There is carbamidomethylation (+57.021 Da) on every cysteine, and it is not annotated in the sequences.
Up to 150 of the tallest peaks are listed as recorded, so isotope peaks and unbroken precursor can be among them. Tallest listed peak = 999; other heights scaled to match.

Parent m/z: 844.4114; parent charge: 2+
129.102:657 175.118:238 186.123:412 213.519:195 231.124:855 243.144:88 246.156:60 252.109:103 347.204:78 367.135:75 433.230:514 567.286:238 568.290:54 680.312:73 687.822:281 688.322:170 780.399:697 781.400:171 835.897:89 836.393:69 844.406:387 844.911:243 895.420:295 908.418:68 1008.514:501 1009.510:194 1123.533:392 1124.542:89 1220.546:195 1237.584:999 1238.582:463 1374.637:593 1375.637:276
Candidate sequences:
  AGGKHNDLDNVGYTAR 99%
Molecular formula: C70H110N24O25
Error: +0.5 ppm
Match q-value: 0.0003
Measured neutral mass: 1686.808 Da
Order not fixed by the main ion series: A1-K4, N10-V11, G12-Y13
Fragment annotation: 1237.584 is y11+; 780.399 is y7+; 1374.637 is y12+; 433.230 is b5-H2O+; 1008.514 is y9+; 1238.582 is y11+ iso1; 186.123 is int GK; 1123.533 is y10+; 844.406 is p++; 895.420 is y8+; 687.822 is y12++; 1375.637 is y12+ iso1; 844.911 is p++ iso1; 567.286 is y5+; 175.118 is y1+; 1220.546 is y11-NH3+; 1009.510 is y9+ iso1; 781.400 is y7+ iso1; 688.322 is y12++ iso1; 252.109 is int HN; 835.897 is p-NH3++; 1124.542 is y10+ iso1; 243.144 is int GGK; 347.204 is y3+; 367.135 is int HND; 680.312 is b7+; 836.393 is p-NH3++ iso1; 908.418 is b9+; 246.156 is y2+; 568.290 is y5+ iso1

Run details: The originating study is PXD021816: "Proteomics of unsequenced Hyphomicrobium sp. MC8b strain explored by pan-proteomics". The sample comes from Hyphomicrobium sp. MC8b. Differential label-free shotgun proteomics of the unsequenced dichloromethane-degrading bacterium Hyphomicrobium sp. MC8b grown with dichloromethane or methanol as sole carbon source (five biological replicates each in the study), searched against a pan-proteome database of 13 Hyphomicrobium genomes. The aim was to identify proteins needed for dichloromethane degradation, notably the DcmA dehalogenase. Cell pellets lysed in LDS buffer with bead beating; short SDS-PAGE, single gel band in-gel trypsin digestion; nanoLC C18 90-min gradient on Q Exactive HF, Top20 data-dependent HCD, label-free quantification. The sample: strain: MC8b; material: cells; medium: mineral minimal medium; time: exponential phase; genome: PRJEB40967. Proteolytic enzyme: trypsin. The peptides were measured on Q Exactive HF.